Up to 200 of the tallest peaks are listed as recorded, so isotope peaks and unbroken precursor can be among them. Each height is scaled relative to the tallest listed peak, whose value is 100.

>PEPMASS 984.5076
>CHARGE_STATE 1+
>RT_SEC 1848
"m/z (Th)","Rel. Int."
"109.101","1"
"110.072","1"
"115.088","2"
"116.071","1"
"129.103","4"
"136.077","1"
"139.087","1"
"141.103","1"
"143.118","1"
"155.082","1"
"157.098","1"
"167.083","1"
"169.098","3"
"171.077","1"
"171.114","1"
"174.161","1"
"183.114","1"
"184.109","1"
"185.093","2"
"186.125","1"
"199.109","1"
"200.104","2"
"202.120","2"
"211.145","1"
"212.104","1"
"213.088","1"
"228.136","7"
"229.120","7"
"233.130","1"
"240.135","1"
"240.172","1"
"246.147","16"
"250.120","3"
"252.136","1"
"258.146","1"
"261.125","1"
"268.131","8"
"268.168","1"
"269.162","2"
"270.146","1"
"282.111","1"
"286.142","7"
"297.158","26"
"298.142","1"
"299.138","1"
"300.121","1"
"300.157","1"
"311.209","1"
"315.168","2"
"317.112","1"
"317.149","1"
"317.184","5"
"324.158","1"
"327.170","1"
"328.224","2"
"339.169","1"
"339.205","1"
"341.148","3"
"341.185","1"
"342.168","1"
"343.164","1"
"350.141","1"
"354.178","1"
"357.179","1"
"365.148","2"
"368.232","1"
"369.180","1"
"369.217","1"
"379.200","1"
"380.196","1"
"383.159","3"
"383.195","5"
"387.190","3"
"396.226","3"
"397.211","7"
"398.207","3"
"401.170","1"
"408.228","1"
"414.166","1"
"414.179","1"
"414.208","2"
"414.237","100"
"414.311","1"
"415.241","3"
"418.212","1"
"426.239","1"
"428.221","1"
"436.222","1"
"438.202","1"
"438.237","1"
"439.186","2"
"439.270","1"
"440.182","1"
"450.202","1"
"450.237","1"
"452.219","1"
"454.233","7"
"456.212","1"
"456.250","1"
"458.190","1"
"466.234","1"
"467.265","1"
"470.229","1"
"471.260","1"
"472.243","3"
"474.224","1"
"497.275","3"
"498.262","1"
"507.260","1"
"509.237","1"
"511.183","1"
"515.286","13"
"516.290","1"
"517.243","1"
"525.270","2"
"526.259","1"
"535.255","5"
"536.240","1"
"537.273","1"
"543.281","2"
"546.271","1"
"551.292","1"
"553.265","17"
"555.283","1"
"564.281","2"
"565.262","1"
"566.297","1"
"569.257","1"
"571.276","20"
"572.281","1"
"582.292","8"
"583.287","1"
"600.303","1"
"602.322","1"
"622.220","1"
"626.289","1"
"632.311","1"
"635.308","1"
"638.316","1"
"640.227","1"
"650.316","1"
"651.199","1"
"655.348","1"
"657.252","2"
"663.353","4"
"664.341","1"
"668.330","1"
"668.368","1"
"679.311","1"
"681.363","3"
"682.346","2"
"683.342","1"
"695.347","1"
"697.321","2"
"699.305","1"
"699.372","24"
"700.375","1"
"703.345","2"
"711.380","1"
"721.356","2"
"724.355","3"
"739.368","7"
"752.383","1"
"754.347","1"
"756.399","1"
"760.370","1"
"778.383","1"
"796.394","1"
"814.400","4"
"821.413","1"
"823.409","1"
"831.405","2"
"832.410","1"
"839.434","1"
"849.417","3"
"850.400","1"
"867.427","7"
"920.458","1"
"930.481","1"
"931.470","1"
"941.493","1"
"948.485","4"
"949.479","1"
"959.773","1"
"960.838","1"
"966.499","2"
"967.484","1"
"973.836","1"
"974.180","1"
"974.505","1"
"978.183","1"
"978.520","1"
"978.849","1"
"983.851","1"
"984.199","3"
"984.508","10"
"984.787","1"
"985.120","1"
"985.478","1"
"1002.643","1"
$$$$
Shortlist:
1. GLDPSTPAQV (99%)
Modified residues: none
Calculated mass: 983.4924 Da
Bonds covered: 8 of 9
Protein: Phosphatidate phosphatase LPIN1 (LPIN1, Q14693)
Protein positions: 130-139
Order taken from the database: G1-L2
Fragment annotation: internal PA-CO (141.103) | a2 (143.118) | internal PS-CO (157.098) | internal PS-H2O (167.083) | internal PA (169.098) | b2 (171.114) | internal PS (185.093) | internal TP (199.109) | internal AQ (200.104) | internal DP (213.088) | y2-H2O (228.136) | internal LD (229.120) | y2 (246.147) | internal TPA-H2O (252.136) | a3 (258.146) | internal TPA (270.146) | internal DPS-H2O (282.111) | b3 (286.142) | internal PAQ (297.158) | internal DPS (300.121) | y3 (317.184) | internal STPA (357.179) | b4 (383.195) | y4-H2O (396.226) | internal TPAQ (398.207) | internal DPST (401.170) | y4 (414.237) | y4 iso1 (415.241) | b5-H2O (452.219) | internal PSTPA (454.233) | b5 (470.229) | y5-H2O (497.275) | y5-NH3 (498.262) | y5 (515.286) | y5 iso1 (516.290) | a6 (543.281) | b6-H2O (553.265) | b6 (571.276) | b6 iso1 (572.281) | internal PSTPAQ (582.292) | y6 (602.322) | b7-H2O (650.316) | b7 (668.330) | y7-H2O (681.363) | y7-NH3 (682.346) | y7 (699.372) | y7 iso1 (700.375) | b8-H2O (721.356) | b8 (739.368) | y8-H2O (796.394) | y8 (814.400) | a9 (839.434) | b9-H2O (849.417) | b9-NH3 (850.400) | b9 (867.427) | p-H2O (966.499) | p-NH3 (967.484) | p (984.508)

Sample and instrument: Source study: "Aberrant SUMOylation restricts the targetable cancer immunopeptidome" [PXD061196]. The biological material was derived from Homo sapiens. Recorded for this sample: strain: Karpas-1106P; material: cells (cell line); health: primary mediastinal large B-cell lymphoma; extract: HLA class-I bound peptides (W6/32 immunopurification). No digest: the peptides were measured without adding a protease. Peptides were fragmented with HCD and the spectra were recorded on Q Exactive.